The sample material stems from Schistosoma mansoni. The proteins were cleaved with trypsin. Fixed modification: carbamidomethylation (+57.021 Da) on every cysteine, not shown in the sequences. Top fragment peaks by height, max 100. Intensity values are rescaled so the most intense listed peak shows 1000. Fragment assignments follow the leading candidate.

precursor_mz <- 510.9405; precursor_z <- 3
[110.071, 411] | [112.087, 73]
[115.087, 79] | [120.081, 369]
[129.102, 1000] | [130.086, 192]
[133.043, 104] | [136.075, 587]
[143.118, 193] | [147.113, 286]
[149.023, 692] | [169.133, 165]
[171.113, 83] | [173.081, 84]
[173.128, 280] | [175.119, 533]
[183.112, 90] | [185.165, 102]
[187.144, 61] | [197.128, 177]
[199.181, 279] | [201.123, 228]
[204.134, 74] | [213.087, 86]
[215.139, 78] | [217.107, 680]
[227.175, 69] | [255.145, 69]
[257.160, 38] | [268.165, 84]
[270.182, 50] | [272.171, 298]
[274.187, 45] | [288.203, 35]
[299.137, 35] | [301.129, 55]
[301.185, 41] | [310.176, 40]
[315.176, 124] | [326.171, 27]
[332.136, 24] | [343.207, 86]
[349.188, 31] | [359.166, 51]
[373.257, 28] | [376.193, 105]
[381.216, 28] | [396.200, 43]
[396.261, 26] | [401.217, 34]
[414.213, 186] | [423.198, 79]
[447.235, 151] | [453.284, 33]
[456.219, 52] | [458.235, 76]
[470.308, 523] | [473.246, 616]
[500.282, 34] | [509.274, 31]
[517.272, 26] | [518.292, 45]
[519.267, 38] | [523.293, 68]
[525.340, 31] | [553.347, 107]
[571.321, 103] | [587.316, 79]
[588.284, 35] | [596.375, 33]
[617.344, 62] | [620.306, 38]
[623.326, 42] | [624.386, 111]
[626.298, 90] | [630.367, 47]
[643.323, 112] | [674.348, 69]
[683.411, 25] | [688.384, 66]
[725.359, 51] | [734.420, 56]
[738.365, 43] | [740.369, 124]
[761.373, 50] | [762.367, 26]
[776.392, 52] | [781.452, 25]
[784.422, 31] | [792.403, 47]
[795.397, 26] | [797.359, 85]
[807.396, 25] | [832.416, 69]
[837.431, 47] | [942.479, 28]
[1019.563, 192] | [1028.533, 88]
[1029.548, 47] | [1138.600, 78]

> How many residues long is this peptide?
Length: 14 residues.

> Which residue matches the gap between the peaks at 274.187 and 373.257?
Difference 99.070, in line with valine (V) (residue mass 99.068).

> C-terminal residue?
It is arginine (R).

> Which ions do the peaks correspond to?
175.119 → y1 +R
274.187 → y2 +V
373.257 → y3 +V
470.308 → y4 +P
617.344 → y5 +M[Oxidation]
688.384 → y6 +A
201.123 → b2 +SL
525.340 → b5 +KPV
596.375 → b6 +A
683.411 → b7 +S
257.160 → y2-17
453.284 → y4-17
553.347 → y5-64
624.386 → y6-64
942.479 → y9-64
1138.600 → y11-64
183.112 → b2-18
173.128 → a2
112.087 → imm(R-17)
133.043 → imm(C(cam))

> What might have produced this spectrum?
SLKPVASCAM[Oxidation]PVVR [near certain]

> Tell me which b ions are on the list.
b2, b5, b6 and b7.

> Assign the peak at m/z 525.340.
Peak m/z 525.340 -> b5: the first 5 residues (SLKPV), charge 1+.

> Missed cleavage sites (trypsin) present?
Count: 0.